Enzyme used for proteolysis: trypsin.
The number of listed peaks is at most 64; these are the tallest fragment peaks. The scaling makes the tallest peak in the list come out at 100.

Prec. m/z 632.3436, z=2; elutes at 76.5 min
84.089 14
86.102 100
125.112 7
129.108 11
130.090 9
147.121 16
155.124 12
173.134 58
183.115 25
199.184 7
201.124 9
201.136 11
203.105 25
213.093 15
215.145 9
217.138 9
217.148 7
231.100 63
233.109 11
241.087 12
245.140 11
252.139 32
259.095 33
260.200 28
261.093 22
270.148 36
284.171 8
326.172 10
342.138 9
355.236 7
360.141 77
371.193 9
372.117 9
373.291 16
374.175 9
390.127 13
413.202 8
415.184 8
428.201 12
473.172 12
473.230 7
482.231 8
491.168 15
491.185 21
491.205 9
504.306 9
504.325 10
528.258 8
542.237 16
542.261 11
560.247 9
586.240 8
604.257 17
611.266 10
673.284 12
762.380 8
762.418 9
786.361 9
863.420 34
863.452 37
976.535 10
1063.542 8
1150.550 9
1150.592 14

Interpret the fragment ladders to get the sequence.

With m/z 632.3436 and charge 2+, the precursor has a neutral mass of 1262.673 Da.

Starting from water plus a proton (19.018), the y series reads from the C-terminus:
y2 260.200: +241.182 = a gap consistent with K + L/I
y3 373.291: +113.091 = L/I
y4 504.325: +131.034 = M
y6 762.418: +258.093 = perhaps E + E
y7 863.452: +101.034 = T
y8 976.535: +113.083 = L/I
y10 1150.592: +174.057 = perhaps S + S
Going from the last y ion to the whole peptide (MH+): 113.09 = L/I

Sequence with mass gaps: L[174.057]LT[258.093]ML[241.182]. Each L may be isoleucine.

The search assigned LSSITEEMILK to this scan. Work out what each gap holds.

174.057: SS, 174.064 by calculation
258.093: EE, 258.085 by calculation
241.182: LK, 241.179 by calculation
Calculated mass 1262.679 Da; observed 1262.673 Da.

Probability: 0.99
Ion assignments: y1-NH3 = 130.090, a2 = 173.134, b2-H2O = 183.115, b2 = 201.124, y2 = 260.200, b3-H2O = 270.148, int TEE = 360.141, y3 = 373.291, int EMI = 374.175, int ITEE = 473.230, int TEEM = 491.185, y4 = 504.325, y6 = 762.418, y7 = 863.452, y8 = 976.535, y9 = 1063.542, y10 = 1150.592